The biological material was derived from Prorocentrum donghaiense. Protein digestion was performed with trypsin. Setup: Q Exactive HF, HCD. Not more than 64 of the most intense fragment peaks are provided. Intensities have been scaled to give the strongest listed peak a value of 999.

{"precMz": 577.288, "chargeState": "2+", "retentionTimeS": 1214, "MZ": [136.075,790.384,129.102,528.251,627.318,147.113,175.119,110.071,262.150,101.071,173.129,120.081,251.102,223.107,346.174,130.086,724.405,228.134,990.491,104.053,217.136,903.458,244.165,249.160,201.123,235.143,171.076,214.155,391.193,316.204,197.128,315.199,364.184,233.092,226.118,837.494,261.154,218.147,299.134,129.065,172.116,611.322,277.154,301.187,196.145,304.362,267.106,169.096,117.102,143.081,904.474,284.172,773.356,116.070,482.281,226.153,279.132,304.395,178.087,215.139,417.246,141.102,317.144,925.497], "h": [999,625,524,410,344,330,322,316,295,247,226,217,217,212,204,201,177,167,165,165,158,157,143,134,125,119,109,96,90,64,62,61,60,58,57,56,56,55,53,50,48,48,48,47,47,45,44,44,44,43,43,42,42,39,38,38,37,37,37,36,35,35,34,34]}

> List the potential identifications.
1. YSIYVHESR (prob. 99%)

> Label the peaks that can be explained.
imm(H) (110.071), imm(Y) (136.075), int. SI-CO (173.129), y(1) (175.119), int. SI (201.123), a(2) (223.107), b(2)-H2O (233.092), int. IY-CO (249.160), b(2) (251.102), y(2) (262.150), int. HE (267.106), int. IY (277.154), b(3)-H2O (346.174), b(3) (364.184), y(3) (391.193), y(4) (528.251), y(5) (627.318), y(6)-NH3 (773.356), y(6) (790.384), y(7) (903.458), y(8) (990.491)

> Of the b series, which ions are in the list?
b2 and b3.